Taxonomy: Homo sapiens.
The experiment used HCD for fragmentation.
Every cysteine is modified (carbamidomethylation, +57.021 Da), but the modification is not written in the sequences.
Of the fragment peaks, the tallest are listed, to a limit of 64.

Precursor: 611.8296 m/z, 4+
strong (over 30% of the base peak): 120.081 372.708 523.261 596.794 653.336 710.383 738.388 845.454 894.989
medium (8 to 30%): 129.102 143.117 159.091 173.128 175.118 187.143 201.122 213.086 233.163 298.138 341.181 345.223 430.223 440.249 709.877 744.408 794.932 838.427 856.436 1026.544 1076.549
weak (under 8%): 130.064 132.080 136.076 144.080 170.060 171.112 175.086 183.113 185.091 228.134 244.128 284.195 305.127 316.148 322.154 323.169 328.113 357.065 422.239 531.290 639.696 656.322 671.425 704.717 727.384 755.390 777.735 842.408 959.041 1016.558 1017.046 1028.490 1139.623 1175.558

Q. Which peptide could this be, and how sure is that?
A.
1. LSDPDKVTIGLLFWDGRGEGLR	99%

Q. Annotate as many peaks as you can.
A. imm F (120.081); IG-CO internal (143.117); imm W (159.091); IG internal (171.112); a2 (173.128); y1 (175.118); b2-H2O (183.113); DP-CO internal (185.091); b2 (201.122); DP internal (213.086); DK internal (244.128); IGL internal (284.195); b3-H2O (298.138); b3 (316.148); DPD internal (328.113); PDK internal (341.181); y3 (345.223); y7(2+) (372.708); y8(2+) (430.223); PDKV internal (440.249); y9(2+) (523.261); y5 (531.290); y10(2+) (596.794); y17(3+) (639.696); y11(2+) (653.336); b6 (656.322); y12(2+) (709.877); y19(3+) (710.383); y7-NH3 (727.384); y13(2+) (738.388); y7 (744.408); b7 (755.390); y21(3+) (777.735); y14(2+) (794.932); b8-H2O (838.427); y8-NH3 (842.408); y15(2+) (845.454); b8 (856.436); y16(2+) (894.989); y17(2+) (959.041); y18(2+) (1016.558); b10 (1026.544); y9-NH3 (1028.490); b11 (1139.623); y10-NH3 (1175.558)

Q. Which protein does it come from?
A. Inter-alpha-trypsin inhibitor heavy chain H4 (ITIH4, Q14624), residues 837 to 858.